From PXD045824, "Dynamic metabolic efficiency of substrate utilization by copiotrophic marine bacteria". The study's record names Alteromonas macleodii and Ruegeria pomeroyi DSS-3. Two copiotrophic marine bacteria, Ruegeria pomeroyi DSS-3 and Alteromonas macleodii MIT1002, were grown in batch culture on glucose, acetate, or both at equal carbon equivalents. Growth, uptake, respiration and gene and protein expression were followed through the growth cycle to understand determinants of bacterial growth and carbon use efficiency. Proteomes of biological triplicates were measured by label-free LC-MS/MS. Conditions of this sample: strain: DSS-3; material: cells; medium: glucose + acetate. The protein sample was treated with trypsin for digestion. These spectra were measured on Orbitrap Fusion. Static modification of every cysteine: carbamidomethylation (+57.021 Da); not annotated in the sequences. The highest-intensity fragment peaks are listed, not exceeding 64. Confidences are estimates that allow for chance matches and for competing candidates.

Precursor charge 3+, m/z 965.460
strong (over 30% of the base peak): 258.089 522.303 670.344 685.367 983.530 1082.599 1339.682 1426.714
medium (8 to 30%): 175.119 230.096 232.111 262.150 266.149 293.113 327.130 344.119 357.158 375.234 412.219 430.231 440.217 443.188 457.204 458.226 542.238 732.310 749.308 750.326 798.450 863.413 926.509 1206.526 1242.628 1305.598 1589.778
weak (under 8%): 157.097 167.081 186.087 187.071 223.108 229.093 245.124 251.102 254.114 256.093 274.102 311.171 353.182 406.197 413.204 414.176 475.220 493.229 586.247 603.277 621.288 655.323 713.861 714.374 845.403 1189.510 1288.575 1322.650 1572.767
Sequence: AGESIYEINNDVYSPCVGQLYFLSR
Reliability: 0.99
Not ruled out: none
Formula: C129H192N32O42S
Intensity explained: 90%
Protein match: BNR/Asp-box repeat domain protein (SPO2210, Q5LRB9)
Position in protein: 356-380
Protein's organism: Ruegeria pomeroyi
Fragment ions:
| m/z | ion |
|---|---|
| 175.12 | y1 |
| 262.15 | y2 |
| 375.23 | y3 |
| 522.30 | y4 |
| 685.37 | y5 |
| 798.45 | y6 |
| 926.51 | y7 |
| 983.53 | y8 |
| 1082.60 | y9 |
| 1242.63 | y10 |
| 1339.68 | y11 |
| 670.34 | y11++ |
| 1426.71 | y12 |
| 713.86 | y12++ |
| 1589.78 | y13 |
| 458.23 | b5 |
| 621.29 | b6 |
| 750.33 | b7 |
| 863.41 | b8 |
| 1206.53 | b11 |
| 1305.60 | b12 |
| 245.12 | y2-NH3 |
| 1322.65 | y11-NH3 |
| 327.13 | b4-H2O |
| 440.22 | b5-H2O |
| 603.28 | b6-H2O |
| 845.40 | b8-H2O |
| 1189.51 | b11-NH3 |
| 1288.58 | b12-NH3 |
| 430.23 | a5 |
| 157.10 | internal VG |
| 186.09 | internal GQ |
| 187.07 | internal GE |
| 223.11 | internal YS-CO |
| 229.09 | internal NN |
| 230.10 | internal PC-CO |
| 251.10 | internal YS |
| 256.09 | internal GES-H2O |
| 258.09 | internal PC |
| 274.10 | internal GES |
| 293.11 | internal YE |
| 344.12 | internal NND |
| 357.16 | internal PCV |
| 406.20 | internal IYE |
| 443.19 | internal NNDV |
| 457.20 | internal INND |
| 493.23 | internal ESIY |
| 542.24 | internal PCVGQ |
| 655.32 | internal PCVGQL |